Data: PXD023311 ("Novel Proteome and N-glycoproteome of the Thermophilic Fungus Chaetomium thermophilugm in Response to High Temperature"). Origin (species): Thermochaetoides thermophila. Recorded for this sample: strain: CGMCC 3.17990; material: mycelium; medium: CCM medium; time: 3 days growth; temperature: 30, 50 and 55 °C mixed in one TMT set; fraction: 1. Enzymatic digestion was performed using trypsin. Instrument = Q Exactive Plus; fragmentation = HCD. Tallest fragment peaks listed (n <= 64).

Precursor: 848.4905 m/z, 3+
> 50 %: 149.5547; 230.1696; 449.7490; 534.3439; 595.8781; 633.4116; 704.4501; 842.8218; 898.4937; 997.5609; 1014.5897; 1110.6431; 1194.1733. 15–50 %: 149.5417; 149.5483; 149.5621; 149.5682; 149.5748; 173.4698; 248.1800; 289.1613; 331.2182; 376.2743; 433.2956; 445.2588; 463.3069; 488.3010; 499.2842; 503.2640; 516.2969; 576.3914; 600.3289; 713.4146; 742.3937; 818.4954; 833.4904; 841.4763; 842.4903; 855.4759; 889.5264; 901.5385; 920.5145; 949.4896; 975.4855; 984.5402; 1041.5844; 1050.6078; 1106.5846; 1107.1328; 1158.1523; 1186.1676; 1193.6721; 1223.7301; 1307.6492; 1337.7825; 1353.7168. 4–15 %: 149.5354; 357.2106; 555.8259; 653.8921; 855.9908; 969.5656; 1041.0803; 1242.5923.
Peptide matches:
1. [TMT6plex]-TNAPEIQAAIDK[TMT6plex]EGAISK[TMT6plex] - very strong, 98%
Chemical formula: C103[13C]12H194N25[15N]3O35
Theoretical neutral mass: 2542.4575 Da
Precursor error: -3.1 ppm
Neutral mass: 2542.450 Da
Order taken from the database: P4-E5, Q7-D11, G14-A15
Explained peaks:
230.17: cleaved tag
331.22: b1
376.27: y1
445.26: b2
463.31: y2
488.30: a3
516.30: b3
576.39: y3
595.88: y7²⁺
704.45: y5
742.39: b5
833.49: y6
842.49: prec-H2O³⁺
842.82: prec-NH3³⁺
855.48: b6
855.99: b12²⁺
901.54: y13²⁺
920.51: b13²⁺
984.54: b15²⁺
1014.59: y15²⁺
1041.08: b16²⁺
1041.58: y16-NH3²⁺
1107.13: y17²⁺
1353.72: b11